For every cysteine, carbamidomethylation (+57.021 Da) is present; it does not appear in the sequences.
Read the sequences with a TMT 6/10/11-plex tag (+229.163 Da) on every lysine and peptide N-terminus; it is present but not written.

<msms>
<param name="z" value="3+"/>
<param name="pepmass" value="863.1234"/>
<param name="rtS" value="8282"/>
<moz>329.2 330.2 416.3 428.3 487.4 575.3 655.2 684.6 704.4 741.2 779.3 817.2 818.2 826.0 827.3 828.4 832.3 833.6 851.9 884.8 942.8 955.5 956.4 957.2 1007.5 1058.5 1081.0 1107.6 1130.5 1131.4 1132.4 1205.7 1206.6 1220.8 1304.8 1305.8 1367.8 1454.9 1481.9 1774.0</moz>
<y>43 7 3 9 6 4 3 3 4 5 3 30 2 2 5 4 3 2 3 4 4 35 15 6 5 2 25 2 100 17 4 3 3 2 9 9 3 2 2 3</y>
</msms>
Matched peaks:
mz,ion
329.2,y3
416.3,b1
428.3,y4
487.4,b2
575.3,y5
655.2,b4
704.4,y6
741.2,b12 2+
817.2,y16 2+
826.0,b14-H2O 2+
827.3,b6
832.3,y8
942.8,b17 2+
955.5,b7
956.4,b7 isotope
1081.0,b19 2+
1107.6,y11
1130.5,b20 2+
Putative peptide: WAPATAQPPAFITSSGAEFVPGR
How sure: near certain, 99%
Modified residues: only the fixed ones | Elemental formula: C117[13C]4H180N29[15N]O33 | Theoretical neutral mass: 2586.3434 Da | Mass error: +1.9 ppm | Matched intensity: 75% | Bonds covered: 11 of 22 | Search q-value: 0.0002 | From protein: UBR-type domain-containing protein (PAPYR_8638, A0ABQ8UDN7) | Taxon: Paratrimastix pyriformis | Measured neutral mass: 2586.348 Da

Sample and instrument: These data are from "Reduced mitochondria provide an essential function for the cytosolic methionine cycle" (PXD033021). Organism: Paratrimastix pyriformis. Sample details: material: cells; tmt channels: differential centrifugation subcellular fractions (LOPIT). Proteins were subjected to digestion with trypsin. The mass spectrometer used was Orbitrap Fusion, with CID as the fragmentation method. Expect fragment mass errors of up to 0.5 m/z.